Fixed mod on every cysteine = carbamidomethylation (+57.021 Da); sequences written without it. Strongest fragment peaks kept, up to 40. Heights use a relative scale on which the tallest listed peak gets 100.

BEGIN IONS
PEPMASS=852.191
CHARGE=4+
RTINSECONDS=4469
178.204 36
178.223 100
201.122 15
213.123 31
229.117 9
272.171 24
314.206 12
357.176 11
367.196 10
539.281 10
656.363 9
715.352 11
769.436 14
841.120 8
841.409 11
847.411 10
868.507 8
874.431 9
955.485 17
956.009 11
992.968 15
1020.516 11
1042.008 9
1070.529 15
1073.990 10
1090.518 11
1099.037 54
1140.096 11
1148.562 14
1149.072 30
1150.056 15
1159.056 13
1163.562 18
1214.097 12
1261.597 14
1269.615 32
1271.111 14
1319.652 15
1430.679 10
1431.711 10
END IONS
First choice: VEGAVSLLVGGQVGTETLVTHGK[+114.0429]GGPAHSEGPGPP (highly likely)
Mods: a diglycine remnant of ubiquitin on K23; Molecular formula: C147H237N43O50; Share of listed intensity explained: 42%; Protein: Rhomboid domain-containing protein 3 (RHBDD3, Q9Y3P4); Residues: 352-386; Species: Homo sapiens; Observed mass: 3404.735 Da
What each peak is: {"a2+": 201.122, "y2+": 213.123, "b2+": 229.117, "SLL internal": 314.206, "b4+": 357.176, "y4+": 367.196, "b7+": 656.363, "b8+": 769.436, "b9+": 868.507, "y19++": 955.485, "y21++": 1070.529, "y22-NH3++": 1090.518, "y22++": 1099.037, "y23++": 1148.562, "y23++ M+1": 1149.072, "y26++": 1269.615}

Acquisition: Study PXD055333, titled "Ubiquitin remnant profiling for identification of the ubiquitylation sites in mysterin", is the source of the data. Sampled organism(s): Homo sapiens. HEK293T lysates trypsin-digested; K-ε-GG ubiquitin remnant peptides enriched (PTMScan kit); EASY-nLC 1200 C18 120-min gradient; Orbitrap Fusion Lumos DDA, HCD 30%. Sample conditions: strain: HEK293T; material: cells; genotype: mysterin RING finger mutant (H4014N) overexpression; extract: K-ε-GG ubiquitin remnant peptide enrichment. Digestion: trypsin. Fragmentation was carried out by HCD, with Orbitrap Fusion Lumos as the instrument.